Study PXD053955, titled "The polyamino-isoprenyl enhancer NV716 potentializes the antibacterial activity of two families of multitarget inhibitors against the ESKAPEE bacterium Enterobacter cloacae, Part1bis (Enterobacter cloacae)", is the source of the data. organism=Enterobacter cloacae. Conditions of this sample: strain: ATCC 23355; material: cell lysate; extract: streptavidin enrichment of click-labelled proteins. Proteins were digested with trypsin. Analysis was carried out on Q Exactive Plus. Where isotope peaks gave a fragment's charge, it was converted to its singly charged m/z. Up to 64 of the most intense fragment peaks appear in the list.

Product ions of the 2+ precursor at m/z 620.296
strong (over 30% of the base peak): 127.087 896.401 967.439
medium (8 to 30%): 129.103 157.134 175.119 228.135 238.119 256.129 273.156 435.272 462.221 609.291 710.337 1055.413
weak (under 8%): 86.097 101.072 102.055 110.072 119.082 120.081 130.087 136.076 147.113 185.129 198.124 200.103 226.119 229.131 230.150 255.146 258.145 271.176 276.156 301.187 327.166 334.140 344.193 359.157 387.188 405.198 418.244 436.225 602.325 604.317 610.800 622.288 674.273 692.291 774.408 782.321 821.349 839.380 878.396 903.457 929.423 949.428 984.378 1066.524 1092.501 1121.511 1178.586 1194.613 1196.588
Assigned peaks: 102.06 immonium E | 120.08 immonium F | 129.10 y1-H2O | 130.09 y1-NH3 | 147.11 y1 | 255.15 b2-H2O | 256.13 b2-NH3 | 258.15 y2-H2O | 273.16 b2 | 276.16 y2 | 327.17 b3-NH3 | 334.14 int. FGE | 344.19 b3 | 359.16 int. AGET | 387.19 y3-H2O | 405.20 y3 | 462.22 y4 | 609.29 y5 | 710.34 y6 | 839.38 y7 | 878.40 y8-H2O | 896.40 y8 | 949.43 y9-H2O | 967.44 y9 | 1121.51 y10-NH3
Interpretation: TK[+43.0058]AGETFGEEK, 0.90
PTMs: carbamylation on K2
Elemental formula: C52H82N14O21
Monoisotopic mass: 1238.5779 Da
Stretches of unproven order: T1-K2